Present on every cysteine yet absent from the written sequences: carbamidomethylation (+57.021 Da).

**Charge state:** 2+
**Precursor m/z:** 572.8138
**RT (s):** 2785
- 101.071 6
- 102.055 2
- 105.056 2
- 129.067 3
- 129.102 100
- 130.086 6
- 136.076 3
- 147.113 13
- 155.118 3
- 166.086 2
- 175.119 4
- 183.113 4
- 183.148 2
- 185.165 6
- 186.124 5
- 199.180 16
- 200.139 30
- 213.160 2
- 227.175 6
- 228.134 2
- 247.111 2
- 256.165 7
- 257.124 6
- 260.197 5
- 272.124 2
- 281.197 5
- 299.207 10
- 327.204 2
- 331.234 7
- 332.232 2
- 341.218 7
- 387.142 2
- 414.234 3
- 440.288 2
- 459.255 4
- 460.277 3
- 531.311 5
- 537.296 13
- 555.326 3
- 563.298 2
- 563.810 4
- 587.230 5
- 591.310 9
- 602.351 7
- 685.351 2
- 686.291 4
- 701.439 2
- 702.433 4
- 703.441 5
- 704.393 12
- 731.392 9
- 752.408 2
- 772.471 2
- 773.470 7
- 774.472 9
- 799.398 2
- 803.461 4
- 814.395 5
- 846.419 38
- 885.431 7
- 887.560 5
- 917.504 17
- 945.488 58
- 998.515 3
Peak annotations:
y1 +K 147.113
y2 +L 260.197
y3 +A 331.234
y4 +E 460.277
y5 +A 531.311
y6 +A 602.351
y7 +E 731.392
y8 +D 846.419
y9 +V 945.488
y10²⁺ +K 537.296
b2 +AK 200.139
b3 +V 299.207
b4 +D 414.234
b7 +EAA 685.351
b8 +E 814.395
b9 +A 885.431
b10 +L 998.515
y1-H2O 129.102
y1-NH3 130.086
b2-NH3 183.113
b3-H2O 281.197
prec-H2O²⁺ 563.810
EAA internal 272.124
immonium E 102.055
Best candidate: AKVDEAAEALK
Confidence: 0.99
Mods: none; Explained intensity: 64%; Measured neutral mass: 1143.613 Da; Cleavage: one end was not made by the enzyme; Order not shown by the fragments: none

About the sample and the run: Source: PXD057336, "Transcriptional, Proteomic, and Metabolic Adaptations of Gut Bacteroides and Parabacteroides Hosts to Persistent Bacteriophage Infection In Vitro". Digestion enzyme: trypsin. Instrument and fragmentation method: Orbitrap Exploris 480, HCD.